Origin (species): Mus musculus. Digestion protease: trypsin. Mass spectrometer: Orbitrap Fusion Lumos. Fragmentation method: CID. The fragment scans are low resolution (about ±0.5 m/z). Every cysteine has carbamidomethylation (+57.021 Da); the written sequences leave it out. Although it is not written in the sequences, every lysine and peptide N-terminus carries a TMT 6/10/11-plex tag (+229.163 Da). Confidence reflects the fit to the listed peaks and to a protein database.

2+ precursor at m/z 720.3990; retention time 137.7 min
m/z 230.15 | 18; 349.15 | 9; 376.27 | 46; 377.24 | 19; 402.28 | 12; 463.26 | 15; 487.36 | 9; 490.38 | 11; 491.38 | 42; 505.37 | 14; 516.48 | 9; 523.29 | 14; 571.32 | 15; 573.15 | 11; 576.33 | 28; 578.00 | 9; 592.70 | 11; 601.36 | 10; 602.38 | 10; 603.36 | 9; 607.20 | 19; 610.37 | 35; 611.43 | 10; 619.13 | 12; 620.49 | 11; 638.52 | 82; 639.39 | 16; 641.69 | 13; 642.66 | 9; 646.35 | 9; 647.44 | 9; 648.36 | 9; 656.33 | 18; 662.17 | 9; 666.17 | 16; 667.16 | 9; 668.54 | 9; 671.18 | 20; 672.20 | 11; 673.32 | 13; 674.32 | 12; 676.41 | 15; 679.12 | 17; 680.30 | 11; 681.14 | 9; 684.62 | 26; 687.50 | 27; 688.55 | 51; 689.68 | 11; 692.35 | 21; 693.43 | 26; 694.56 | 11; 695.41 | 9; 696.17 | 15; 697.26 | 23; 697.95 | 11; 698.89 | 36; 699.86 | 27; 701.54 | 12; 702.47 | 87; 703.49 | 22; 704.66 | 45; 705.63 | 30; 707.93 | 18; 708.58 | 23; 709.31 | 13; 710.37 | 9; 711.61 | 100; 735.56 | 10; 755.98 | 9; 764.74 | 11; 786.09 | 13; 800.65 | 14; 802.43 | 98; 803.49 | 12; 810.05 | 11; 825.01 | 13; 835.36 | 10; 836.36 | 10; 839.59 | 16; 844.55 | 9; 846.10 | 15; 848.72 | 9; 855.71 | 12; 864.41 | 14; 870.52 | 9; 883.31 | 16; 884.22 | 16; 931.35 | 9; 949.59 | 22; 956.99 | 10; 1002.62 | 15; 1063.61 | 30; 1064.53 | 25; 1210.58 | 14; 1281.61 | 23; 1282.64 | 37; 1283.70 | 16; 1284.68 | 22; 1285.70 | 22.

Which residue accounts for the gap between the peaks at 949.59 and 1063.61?
The spacing of 114.02 matches asparagine (N), whose residue mass is 114.04.

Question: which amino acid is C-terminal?
Lysine, written K.

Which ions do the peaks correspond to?
ion	m/z
y1	376.27
y2	505.37
y3	576.33
y5	802.43
y6	949.59
y7	1063.61
b1	377.24
b2	491.38
b3	638.52
b5	864.41
y2-18	487.36
a2	463.26
a3	610.37
precursor-18^2+	711.61
b3 M+1	639.39
y5 M+1	803.49

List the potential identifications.
FNFPEAEK [0.99]